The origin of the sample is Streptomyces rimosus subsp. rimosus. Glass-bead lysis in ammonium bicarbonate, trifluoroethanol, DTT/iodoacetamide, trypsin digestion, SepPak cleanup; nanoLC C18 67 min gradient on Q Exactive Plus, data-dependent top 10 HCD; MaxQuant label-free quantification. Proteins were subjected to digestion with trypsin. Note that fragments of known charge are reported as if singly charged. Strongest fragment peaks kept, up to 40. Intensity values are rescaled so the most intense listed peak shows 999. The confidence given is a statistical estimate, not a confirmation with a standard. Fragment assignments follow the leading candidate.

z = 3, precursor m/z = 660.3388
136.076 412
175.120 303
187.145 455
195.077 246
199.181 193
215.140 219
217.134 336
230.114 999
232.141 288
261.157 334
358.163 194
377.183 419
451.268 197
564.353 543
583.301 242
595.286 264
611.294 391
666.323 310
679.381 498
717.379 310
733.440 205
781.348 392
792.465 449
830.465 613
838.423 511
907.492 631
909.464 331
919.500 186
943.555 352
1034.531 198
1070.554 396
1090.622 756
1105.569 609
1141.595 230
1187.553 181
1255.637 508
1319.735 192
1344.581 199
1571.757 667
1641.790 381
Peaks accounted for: 136.076 is imm Y, 175.120 is y1, 217.134 is a2, 377.183 is int FQT, 451.268 is y3, 564.353 is y4, 583.301 is a5, 611.294 is b5, 679.381 is y5, 792.465 is y6, 838.423 is b7, 907.492 is y7, 909.464 is b8, 1070.554 is y8, 1141.595 is y9, 1187.553 is b10, 1255.637 is y10
Candidate sequences:
  PFQTHINAYDLDLYLR: 99%
PTMs: none | Elemental formula: C92H135N23O26 | Monoisotopic mass: 1977.9949 Da | Matched intensity: 43% | Bonds covered: 10 of 15 | Organism: Streptomyces rimosus | Precursor neutral mass: 1977.995 Da